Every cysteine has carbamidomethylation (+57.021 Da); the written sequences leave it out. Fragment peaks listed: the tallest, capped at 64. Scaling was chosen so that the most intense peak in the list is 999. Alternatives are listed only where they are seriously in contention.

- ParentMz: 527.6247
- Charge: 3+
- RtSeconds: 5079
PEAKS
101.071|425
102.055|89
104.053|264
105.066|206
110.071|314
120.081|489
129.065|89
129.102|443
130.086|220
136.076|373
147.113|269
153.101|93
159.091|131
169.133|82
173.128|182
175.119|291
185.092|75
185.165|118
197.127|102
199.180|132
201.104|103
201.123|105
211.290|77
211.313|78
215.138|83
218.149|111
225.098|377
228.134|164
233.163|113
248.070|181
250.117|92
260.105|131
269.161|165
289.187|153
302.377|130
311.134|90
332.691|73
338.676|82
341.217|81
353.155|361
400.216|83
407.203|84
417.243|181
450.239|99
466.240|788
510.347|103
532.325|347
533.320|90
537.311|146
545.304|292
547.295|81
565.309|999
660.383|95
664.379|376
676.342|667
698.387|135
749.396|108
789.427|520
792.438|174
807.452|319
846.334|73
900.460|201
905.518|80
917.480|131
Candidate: SHQLVVQLMQQAAK, very strong, 99%
Modified residues: none
Elemental formula: C68H117N21O20S
Monoisotopic mass: 1579.8504 Da
Error: +1.2 ppm
Fragment ions: y1+ (147.113); y2+ (218.149); y3+ (289.187); y4+ (417.243); y5+ (545.304); y6+ (676.342); y6++ (338.676); y7+ (789.427); y8+ (917.480); b2+ (225.098); b3+ (353.155); b4+ (466.240); b5+ (565.309); b6+ (664.379); b6++ (332.691); b7+ (792.438); b8+ (905.518); y1-H2O+ (129.102); y1-NH3+ (130.086); y2-NH3+ (201.123); y4-NH3+ (400.216); y8-NH3+ (900.460); b5-H2O+ (547.295); a5+ (537.311); VQ internal (228.134); MQ internal (260.105); QLV internal (341.217); immonium Q (101.071); immonium M (104.053); immonium H (110.071)

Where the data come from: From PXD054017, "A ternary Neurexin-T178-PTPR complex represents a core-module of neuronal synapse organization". Species in the dataset: Mus musculus and Rattus norvegicus. Experimental condition: material: brain membrane fraction; treatment: none (input membranes); method: Q Exactive HF-X, HCD top25. Enzyme used for proteolysis: trypsin. Spectra were acquired by HCD fragmentation.